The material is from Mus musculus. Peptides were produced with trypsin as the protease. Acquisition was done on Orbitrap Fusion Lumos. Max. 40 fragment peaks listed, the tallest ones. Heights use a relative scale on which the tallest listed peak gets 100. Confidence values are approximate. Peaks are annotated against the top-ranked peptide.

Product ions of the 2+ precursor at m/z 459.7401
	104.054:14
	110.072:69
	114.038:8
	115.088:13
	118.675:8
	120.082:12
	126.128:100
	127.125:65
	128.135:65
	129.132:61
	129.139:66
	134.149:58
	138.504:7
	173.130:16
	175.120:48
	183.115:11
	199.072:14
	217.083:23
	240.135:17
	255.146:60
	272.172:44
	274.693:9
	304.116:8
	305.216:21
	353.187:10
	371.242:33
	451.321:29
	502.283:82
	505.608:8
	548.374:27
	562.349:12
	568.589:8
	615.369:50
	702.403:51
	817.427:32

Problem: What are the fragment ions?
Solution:
ion	m/z
y1	175.120
y2	272.172
y3	371.242
y4	502.283
y5	615.369
y6	702.403
y7	817.427
b2	217.083
b3	304.116
y2-NH3	255.146
b2-H2O	199.072
Imm-M	104.054

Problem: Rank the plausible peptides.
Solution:
- TN(deam)SLMVPR (confident)

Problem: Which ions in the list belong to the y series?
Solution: y1, y2, y3, y4, y5, y6 and y7.

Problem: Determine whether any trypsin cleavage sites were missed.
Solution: No.